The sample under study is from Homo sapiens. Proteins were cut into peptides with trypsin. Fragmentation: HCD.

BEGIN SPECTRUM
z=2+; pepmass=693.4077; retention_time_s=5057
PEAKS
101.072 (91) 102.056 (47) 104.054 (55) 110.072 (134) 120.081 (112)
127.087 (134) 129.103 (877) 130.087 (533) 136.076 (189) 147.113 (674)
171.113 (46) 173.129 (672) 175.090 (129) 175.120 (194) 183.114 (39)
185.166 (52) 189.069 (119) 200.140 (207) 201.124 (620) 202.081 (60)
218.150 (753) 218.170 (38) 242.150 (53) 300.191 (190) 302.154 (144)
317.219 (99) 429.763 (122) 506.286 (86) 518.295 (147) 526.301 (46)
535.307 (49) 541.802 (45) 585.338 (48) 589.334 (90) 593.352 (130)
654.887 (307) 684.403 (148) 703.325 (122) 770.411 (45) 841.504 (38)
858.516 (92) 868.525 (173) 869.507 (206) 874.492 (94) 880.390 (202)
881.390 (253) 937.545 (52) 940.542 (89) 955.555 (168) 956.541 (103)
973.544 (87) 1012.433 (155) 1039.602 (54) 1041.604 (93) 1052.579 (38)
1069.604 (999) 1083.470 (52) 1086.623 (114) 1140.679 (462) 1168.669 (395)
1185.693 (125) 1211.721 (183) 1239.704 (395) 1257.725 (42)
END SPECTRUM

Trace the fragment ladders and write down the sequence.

Neutral mass 1384.801 Da (precursor m/z 693.4077, 2+).

From the C-terminus, the y series, with water plus one proton (19.018) as its origin:
y1 147.113: +128.095 = K
y2 218.150: +71.037 = A
y3 317.219: +99.069 = V
y5 518.295: +201.076 = maybe N + S; order not shown
y6 589.334: +71.039 = A
y8 858.516: +269.182 = maybe L/I + R; order not shown
y9 973.544: +115.028 = D
y10 1086.623: +113.079 = L/I
y11 1185.693: +99.070 = V
The whole peptide (MH+) lies 200.12 above the last y ion, matching maybe L/I + S, or T + V; order not shown

The b series is read from the N-terminus and starts from a proton (1.007):
b2 201.124: +200.117 = maybe L/I + S, or T + V; order not shown
b3 300.191: +99.067 = V
b ion 684.403: +384.212 = unidentified residues
b ion 868.525: +184.122 = maybe A + L/I; order not shown
b ion 955.555: +87.030 = S
b ion 1069.604: +114.049 = N
b ion 1168.669: +99.065 = V
b ion 1239.704: +71.035 = A
MH+ less water exceeds the last b ion by 128.09, corresponding to K

Given the precursor mass, the b ion at 684.403 and the y ion at 858.516 break bonds that are 156.10 apart: R
Given the precursor mass, the b ion at 684.403 and the y ion at 589.334 break bonds that are 113.08 apart: L/I

These singly charged ions give only part of the sequence: [200.117]VLDRLASNVAK. Each L may be isoleucine.

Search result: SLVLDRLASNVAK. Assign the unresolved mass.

200.117 = SL (calculated 200.116)
The whole peptide comes to 1384.804 Da, against 1384.801 measured.

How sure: confident, 99%
Fragment ions:
  147.113 y1
  218.150 y2
  317.219 y3
  518.295 y5
  589.334 y6
  858.516 y8
  429.763 y8++
  973.544 y9
  1086.623 y10
  1185.693 y11
  593.352 y11++
  201.124 b2
  300.191 b3
  684.403 b6
  868.525 b8
  955.555 b9
  1069.604 b10
  535.307 b10++
  1168.669 b11
  1239.704 b12
  129.103 y1-H2O
  130.087 y1-NH3
  200.140 y2-H2O
  183.114 b2-H2O
  937.545 b9-H2O
  1052.579 b10-NH3
  526.301 b10-H2O++
  173.129 a2
  1041.604 a10
  1140.679 a11
  171.113 int. VA
  202.081 int. SN